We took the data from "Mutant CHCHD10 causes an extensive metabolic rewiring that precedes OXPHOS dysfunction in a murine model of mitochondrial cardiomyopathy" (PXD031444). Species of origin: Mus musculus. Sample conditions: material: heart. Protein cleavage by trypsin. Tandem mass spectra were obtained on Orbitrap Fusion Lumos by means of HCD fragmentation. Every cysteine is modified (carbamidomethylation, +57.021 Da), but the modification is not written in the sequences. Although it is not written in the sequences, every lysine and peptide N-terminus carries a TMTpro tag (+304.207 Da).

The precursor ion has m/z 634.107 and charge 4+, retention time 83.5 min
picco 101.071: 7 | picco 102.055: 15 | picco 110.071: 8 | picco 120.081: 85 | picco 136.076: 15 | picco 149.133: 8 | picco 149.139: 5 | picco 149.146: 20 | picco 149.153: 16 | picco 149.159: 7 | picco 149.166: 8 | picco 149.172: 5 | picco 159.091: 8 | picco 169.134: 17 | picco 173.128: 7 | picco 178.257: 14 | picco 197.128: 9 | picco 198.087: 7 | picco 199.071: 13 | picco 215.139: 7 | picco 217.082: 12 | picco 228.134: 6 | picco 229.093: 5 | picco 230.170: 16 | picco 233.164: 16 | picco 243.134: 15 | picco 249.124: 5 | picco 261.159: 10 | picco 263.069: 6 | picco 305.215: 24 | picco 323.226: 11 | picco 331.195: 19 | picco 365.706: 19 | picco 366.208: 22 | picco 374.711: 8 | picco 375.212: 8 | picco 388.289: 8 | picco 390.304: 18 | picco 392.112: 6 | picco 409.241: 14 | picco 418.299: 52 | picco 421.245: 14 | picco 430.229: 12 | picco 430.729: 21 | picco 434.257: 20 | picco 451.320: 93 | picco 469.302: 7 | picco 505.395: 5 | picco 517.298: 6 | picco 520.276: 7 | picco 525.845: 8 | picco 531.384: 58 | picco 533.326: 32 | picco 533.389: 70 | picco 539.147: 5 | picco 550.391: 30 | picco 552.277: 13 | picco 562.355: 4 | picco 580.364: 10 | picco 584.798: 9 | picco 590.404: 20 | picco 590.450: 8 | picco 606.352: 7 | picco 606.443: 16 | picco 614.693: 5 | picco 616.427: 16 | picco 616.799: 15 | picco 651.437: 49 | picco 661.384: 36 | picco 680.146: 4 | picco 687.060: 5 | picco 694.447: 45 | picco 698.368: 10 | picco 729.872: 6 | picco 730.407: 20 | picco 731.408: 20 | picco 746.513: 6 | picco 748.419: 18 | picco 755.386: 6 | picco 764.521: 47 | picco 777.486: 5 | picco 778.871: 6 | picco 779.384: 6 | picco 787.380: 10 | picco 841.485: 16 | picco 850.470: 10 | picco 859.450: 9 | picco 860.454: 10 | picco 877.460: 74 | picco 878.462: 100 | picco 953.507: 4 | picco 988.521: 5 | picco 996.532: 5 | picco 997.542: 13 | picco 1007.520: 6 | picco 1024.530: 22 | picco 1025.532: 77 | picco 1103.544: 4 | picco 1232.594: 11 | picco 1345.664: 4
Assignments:
| m/z | ion |
|---|---|
| 102.055 | imm E |
| 136.076 | imm Y |
| 305.215 | tag ion |
| 390.304 | a1+ |
| 392.112 | internal M(+15.99)DE |
| 418.299 | b1+ |
| 451.320 | y1+ |
| 531.384 | b2+ |
| 539.147 | internal M(+15.99)M(+15.99)DE |
| 550.391 | y2+ |
| 651.437 | y3+ |
| 694.447 | b3+ |
| 746.513 | y4-H2O+ |
| 764.521 | y4+ |
| 777.486 | b4-CH4SO+ |
| 841.485 | b4+ |
| 988.521 | b5+ |
| 1103.544 | b6+ |
| 1232.594 | b7+ |
| 1345.664 | b8+ |
Best candidate: ILYM(+15.99)M(+15.99)DEINNPVLTVK 99%
Modified residues: oxidation on M4 and oxidation on M5
Elemental formula: C101[13C]14H191N21[15N]4O33S2
Matched intensity: 29%
Observed mass: 2532.399 Da
Order taken from the database: N9-V12